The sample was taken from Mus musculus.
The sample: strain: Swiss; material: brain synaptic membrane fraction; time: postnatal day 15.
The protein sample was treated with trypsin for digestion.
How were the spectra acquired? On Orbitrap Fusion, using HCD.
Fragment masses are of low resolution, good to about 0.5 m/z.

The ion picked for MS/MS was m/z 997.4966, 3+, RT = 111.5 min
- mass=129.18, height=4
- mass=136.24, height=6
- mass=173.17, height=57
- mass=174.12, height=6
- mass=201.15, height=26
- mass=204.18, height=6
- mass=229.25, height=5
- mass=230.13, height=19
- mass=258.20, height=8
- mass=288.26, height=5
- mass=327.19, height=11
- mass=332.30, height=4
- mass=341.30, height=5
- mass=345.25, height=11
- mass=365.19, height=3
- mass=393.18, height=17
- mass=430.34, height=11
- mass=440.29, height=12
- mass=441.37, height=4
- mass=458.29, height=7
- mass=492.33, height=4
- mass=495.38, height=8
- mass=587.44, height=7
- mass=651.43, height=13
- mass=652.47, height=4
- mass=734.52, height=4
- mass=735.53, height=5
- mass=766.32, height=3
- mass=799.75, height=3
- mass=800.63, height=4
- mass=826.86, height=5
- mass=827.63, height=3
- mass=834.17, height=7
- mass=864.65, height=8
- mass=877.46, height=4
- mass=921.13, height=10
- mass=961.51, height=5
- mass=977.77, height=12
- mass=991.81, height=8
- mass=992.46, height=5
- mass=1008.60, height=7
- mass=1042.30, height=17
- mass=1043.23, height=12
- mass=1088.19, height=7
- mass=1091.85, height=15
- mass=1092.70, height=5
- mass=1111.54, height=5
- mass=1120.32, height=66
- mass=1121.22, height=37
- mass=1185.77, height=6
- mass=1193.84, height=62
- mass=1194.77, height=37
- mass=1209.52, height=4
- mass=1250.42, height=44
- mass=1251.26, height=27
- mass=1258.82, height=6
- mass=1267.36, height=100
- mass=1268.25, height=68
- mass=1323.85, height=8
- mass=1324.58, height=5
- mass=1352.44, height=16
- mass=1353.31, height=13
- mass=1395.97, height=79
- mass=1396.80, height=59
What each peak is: 204.18 [y2 +GK], 332.30 [y3 +Q], 495.38 [y4 +Y], 651.43 [y6 +GV], 766.32 [y7 +D], 735.53 [y14^2], 864.65 [y16^2 +EE], 921.13 [y17^2 +L], 977.77 [y18^2 +L], 1042.30 [y19^2 +E], 1091.85 [y20^2 +V], 1120.32 [y21^2 +G], 1193.84 [y22^2 +F], 1267.36 [y23^2 +F], 1323.85 [y24^2 +I], 1352.44 [y25^2 +G], 1395.97 [y26^2 +S], 201.15 [b2 +TV], 288.26 [b3 +S], 345.25 [b4 +G], 458.29 [b5 +I], 129.18 [y1-H2O], 327.19 [b4-H2O], 440.29 [b5-H2O], 587.44 [b6-H2O], 734.52 [b7-H2O], 173.17 [a2], 430.34 [a5], 991.81 [p-H2O^3], 136.24 [immonium Y], 441.37 [b5-H2O+i], 652.47 [y6+i]
Leading candidate: TVSGIFFGVELLEEGRGQGFTDGVYQGK, 90%
Modified residues: none
Mass error: -4.7 ppm
Bond coverage: 17 of 27
From protein: Ubiquitin carboxyl-terminal hydrolase CYLD (Cyld, Q80TQ2)
Position in protein: 157-184
Protein's organism: Mus musculus
Observed mass: 2989.468 Da